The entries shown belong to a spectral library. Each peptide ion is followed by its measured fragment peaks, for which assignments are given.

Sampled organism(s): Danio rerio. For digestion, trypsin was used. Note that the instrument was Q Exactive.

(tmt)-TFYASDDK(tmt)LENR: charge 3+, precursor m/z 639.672
- 100.018 6
- 120.081 21 "F immonium"
- 136.076 20 "Y immonium"
- 158.093 6 "y1-NH3+"
- 173.150 11
- 175.119 34 "y1+"
- 186.154 11
- 230.170 100 "cleaved tag"
- 272.135 11 "y2-NH3+"
- 287.191 8
- 289.162 43 "y2+"
- 303.224 7 "a1+"
- 331.219 42 "b1+"
- 444.777 11 "y5++"
- 450.291 8 "a2+"
- 478.287 33 "b2+"
- 588.321 8 "internal DDK(tmt)"
- 641.351 11 "b3+"
- 712.388 23 "b4+"
- 733.429 8
- 873.447 8
- 880.953 12
- 1029.475 12 "b7+"
- 1369.675 8
- 1908.238 8
Estimated confidence: 0.99